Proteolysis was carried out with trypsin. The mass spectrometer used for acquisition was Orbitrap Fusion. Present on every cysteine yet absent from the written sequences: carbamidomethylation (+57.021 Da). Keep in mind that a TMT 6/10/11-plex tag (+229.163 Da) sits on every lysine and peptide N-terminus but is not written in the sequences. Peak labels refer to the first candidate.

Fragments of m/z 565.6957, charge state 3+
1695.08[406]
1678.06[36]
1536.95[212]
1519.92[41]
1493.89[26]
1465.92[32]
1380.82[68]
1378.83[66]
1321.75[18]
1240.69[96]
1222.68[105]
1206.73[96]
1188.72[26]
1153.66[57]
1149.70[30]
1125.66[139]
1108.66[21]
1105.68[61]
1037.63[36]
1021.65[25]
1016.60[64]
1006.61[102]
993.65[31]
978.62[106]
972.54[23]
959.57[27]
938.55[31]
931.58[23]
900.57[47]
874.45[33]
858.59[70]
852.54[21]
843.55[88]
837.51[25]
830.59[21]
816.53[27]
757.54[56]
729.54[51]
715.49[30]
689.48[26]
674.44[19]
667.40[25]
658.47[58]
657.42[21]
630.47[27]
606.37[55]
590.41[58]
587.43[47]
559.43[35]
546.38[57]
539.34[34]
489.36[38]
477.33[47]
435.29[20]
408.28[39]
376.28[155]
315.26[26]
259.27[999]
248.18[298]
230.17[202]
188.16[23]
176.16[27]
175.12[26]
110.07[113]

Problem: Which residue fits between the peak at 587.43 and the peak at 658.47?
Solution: The gap equals 71.04 and corresponds to alanine (A), which has a residue mass of 71.04.

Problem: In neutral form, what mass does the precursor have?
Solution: Mass (neutral) 1694.065 Da, computed as (m/z − 1.00728) × 3.

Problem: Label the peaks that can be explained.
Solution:
m/z 376.28: y1 +K
m/z 489.36: y2 +I
m/z 546.38: y3 +G
m/z 674.44: y4 +Q
m/z 837.51: y5 +Y
m/z 938.55: y6 +T
m/z 1037.63: y7 +V
m/z 1108.66: y8 +A
m/z 587.43: b1 +K
m/z 658.47: b2 +A
m/z 757.54: b3 +V
m/z 858.59: b4 +T
m/z 1021.65: b5 +Y
m/z 1149.70: b6 +Q
m/z 1206.73: b7 +G
m/z 657.42: y4-NH3
m/z 1188.72: b7-H2O
m/z 559.43: a1
m/z 630.47: a2
m/z 729.54: a3
m/z 830.59: a4
m/z 993.65: a5
m/z 1695.08: precursor
m/z 230.17: whole tag

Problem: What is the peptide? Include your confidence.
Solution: {"KAVTYQGIK": "99%"}